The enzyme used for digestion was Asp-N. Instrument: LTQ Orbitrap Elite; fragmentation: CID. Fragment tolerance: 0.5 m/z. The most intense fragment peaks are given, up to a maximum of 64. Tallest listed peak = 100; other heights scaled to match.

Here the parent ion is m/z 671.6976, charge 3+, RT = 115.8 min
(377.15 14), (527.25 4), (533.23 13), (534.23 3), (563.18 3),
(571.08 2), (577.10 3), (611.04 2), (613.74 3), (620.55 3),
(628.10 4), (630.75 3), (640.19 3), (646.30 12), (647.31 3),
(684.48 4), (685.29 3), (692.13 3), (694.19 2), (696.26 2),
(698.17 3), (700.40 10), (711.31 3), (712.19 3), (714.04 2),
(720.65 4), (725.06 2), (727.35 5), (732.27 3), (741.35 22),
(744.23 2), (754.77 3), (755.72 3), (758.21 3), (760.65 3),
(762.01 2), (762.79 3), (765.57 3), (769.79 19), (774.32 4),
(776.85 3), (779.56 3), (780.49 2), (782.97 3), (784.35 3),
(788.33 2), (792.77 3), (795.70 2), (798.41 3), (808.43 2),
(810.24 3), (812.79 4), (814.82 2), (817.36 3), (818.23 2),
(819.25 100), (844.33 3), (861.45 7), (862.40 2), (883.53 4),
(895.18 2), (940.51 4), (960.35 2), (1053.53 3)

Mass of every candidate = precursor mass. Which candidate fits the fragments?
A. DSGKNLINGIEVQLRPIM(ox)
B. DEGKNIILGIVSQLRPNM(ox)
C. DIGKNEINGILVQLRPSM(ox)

Candidate B: DEGKNIILGIVSQLRPNM(ox).

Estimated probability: 99%
Peak annotations: 819.25 = b15++ | 741.35 = b14++ | 377.15 = y3 | 533.23 = y4 | 646.30 = y5 | 861.45 = y7 | 774.32 = y6 | 940.51 = b9 | 883.53 = b8 | 534.23 = y4 13C | 1053.53 = b10 | 647.31 = y5 13C | 862.40 = y7 13C